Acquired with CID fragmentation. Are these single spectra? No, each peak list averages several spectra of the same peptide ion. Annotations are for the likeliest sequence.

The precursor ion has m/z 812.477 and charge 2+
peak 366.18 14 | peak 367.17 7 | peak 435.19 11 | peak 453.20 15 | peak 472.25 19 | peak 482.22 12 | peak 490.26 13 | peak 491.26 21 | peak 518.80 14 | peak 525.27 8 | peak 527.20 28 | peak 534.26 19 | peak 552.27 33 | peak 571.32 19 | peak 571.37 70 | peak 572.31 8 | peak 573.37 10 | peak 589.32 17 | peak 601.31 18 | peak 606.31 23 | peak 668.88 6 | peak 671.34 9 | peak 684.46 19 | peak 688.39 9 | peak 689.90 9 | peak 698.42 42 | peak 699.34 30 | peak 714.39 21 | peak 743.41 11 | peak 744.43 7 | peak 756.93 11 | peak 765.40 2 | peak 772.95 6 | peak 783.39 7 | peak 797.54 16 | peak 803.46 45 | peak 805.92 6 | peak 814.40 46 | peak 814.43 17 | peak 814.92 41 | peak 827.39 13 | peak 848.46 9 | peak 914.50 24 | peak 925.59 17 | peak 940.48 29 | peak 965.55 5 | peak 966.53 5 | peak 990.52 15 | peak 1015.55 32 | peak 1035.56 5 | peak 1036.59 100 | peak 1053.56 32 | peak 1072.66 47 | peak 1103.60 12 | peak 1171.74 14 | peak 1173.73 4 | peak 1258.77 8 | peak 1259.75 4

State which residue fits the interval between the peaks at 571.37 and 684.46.
Gap 113.09: leucine or isoleucine (L/I), residue mass 113.08.

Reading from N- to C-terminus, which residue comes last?
Lysine (K)

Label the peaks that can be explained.
571.37: y(5), 1072.66: y(9), 803.46: p-H2O^2, 698.42: y(12)^2, 552.27: b(5), 1053.56: b(9), 699.34: b(6), 940.48: b(8), 534.26: b(5)-H2O, 684.46: y(6), 925.59: y(8), 797.54: y(7), 453.20: b(4), 366.18: b(3), 1171.74: y(10), 827.39: b(7), 435.19: b(4)-H2O, 689.90: y(12)-NH3^2, 671.34: a(6), 1258.77: y(11), 1035.56: b(9)-H2O

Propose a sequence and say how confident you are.
  LDHSVFQIIPLTLK (99%)